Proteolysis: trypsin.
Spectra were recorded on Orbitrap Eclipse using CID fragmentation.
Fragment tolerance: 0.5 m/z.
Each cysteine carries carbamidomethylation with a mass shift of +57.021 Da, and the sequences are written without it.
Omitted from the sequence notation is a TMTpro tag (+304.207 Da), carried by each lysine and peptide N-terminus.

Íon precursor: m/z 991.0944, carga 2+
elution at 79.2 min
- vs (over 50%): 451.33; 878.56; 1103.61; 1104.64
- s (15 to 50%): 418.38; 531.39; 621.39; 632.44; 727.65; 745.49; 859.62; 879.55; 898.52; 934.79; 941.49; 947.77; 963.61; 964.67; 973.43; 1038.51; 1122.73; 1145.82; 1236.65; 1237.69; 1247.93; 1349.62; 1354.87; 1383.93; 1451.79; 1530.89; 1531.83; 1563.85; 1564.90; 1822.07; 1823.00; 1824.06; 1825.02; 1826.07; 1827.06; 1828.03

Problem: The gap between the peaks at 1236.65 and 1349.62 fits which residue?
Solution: For a gap of 112.97, the match is leucine or isoleucine (L/I), with residue mass 113.08.

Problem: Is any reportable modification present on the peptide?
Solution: No, nothing to report.

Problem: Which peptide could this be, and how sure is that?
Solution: ILTINEDGSLGLK
Confidence: 99%

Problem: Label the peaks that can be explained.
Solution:
m/z 418.38: b1
m/z 451.33: y1
m/z 531.39: b2
m/z 621.39: y3
m/z 632.44: b3
m/z 727.65: b4-H2O
m/z 745.49: b4
m/z 859.62: b5
m/z 878.56: y6
m/z 879.55: y6 13C
m/z 1103.61: b7
m/z 1122.73: y8
m/z 1236.65: y9
m/z 1237.69: y9 13C
m/z 1349.62: y10
m/z 1530.89: b12
m/z 1563.85: y12
m/z 1564.90: y12 13C

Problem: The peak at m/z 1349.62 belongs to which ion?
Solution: That peak, m/z 1349.62, is y10: the last 10 residues (INEDGSLGLK), charge 1+.

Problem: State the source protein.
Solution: Zinc finger protein 148 (ZNF148, Q9UQR1), residues 154 to 166.

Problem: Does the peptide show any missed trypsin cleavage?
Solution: None.

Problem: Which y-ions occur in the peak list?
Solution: y1, y3, y6, y8, y9, y10 and y12.